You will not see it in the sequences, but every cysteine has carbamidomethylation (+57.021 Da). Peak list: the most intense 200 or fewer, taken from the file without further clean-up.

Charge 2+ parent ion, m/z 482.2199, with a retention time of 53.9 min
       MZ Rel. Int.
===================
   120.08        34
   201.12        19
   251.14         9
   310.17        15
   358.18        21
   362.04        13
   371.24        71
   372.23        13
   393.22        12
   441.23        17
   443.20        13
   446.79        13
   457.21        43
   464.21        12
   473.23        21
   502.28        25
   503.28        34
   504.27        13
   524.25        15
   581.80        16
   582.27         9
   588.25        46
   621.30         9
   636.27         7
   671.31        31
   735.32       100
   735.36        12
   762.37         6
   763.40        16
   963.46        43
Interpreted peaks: 310.17 = y2 +YK | 457.21 = y3 +M(+15.99) | 588.25 = y4 +M | 735.32 = y5 +F | 393.22 = y3-CH4SO | 524.25 = y4-CH4SO | 358.18 = b3-H2O | 201.12 = a2 | 120.08 = imm F
Candidate peptides:
1. EVFMM(+15.99)YK - 0.95
Monoisotopic mass: 962.4242 Da; Matched intensity: 43%; Cleavages seen: 4 of 6; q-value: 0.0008; Neutral mass: 962.425 Da

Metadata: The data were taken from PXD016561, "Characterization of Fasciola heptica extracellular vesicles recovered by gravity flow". In terms of species, the sample is from Fasciola hepatica. The study characterises the protein cargo of extracellular vesicles released in vitro by adult Fasciola hepatica and isolated by a gravity flow dialysis method, comparing it with vesicles from differential centrifugation, and tests their immunomodulatory effects on murine dendritic cells. The deposited data are a shotgun proteomics identification of the gravity-flow vesicles. Recorded for this sample: material: extracellular vesicles from excretory-secretory products; time: adult stage, 5 h culture; extract: gravity flow dialysis isolation. Protein digestion was performed with trypsin.